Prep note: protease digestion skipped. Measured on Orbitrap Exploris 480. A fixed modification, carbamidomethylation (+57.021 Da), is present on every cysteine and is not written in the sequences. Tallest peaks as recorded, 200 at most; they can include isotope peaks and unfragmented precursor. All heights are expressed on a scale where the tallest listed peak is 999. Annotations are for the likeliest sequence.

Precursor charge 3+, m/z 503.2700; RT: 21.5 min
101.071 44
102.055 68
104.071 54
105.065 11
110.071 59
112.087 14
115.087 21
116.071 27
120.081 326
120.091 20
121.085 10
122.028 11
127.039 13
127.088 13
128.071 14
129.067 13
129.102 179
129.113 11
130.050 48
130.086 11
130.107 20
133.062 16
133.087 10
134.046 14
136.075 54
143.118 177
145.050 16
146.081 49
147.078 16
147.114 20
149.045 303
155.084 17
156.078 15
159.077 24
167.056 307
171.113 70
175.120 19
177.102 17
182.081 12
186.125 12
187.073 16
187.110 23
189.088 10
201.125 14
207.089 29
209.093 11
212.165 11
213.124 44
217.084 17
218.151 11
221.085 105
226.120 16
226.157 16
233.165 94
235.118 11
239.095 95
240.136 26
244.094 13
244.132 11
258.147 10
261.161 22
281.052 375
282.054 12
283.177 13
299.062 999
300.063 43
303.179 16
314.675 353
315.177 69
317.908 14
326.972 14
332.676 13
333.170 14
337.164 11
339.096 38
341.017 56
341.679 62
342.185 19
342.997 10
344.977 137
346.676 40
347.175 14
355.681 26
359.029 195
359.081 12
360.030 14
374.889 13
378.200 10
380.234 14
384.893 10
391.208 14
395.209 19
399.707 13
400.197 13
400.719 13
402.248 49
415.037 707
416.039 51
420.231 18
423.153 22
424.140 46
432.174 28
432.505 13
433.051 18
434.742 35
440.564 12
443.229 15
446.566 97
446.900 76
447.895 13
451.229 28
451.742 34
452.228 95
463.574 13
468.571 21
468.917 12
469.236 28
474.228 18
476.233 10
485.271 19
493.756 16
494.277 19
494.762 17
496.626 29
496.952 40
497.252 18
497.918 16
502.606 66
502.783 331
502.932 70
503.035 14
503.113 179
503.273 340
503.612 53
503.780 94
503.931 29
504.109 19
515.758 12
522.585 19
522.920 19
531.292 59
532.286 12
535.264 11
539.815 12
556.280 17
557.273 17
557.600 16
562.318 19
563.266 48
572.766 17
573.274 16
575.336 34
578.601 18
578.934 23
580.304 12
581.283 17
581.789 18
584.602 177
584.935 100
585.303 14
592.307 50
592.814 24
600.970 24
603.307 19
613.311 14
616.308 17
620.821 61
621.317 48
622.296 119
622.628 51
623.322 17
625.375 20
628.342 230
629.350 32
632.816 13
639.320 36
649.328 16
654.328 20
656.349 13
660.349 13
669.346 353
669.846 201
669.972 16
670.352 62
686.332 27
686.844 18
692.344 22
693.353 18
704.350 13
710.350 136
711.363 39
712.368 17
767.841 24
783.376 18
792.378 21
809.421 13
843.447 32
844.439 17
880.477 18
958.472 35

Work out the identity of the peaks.
147.078 y2, 303.179 y3, 402.248 y4, 531.292 y5, 628.342 y6, 314.675 y6^2+, 843.447 y9, 958.472 y10, 592.307 y12^2+, 620.821 y13^2+, 669.346 y14^2+, 446.566 y14^3+, 171.113 b2, 809.421 b9, 603.307 b13^2+, 129.067 y2-H2O, 341.679 y7-NH3^2+, 535.264 y11-NH3^2+, 660.349 y14-H2O^2+, 143.118 a2, 102.055 imm. E, 112.087 imm. R-NH3, 129.113 imm. R, 315.177 y6^2+ isotope, 446.900 y14^3+ isotope, 592.814 y12^2+ isotope, 621.317 y13^2+ isotope, 629.350 y6 isotope, 669.846 y14^2+ isotope, 670.352 y14^2+ 2nd isotope

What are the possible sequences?
  AVPGPKDGSAPEVRGA (very strong, 99%)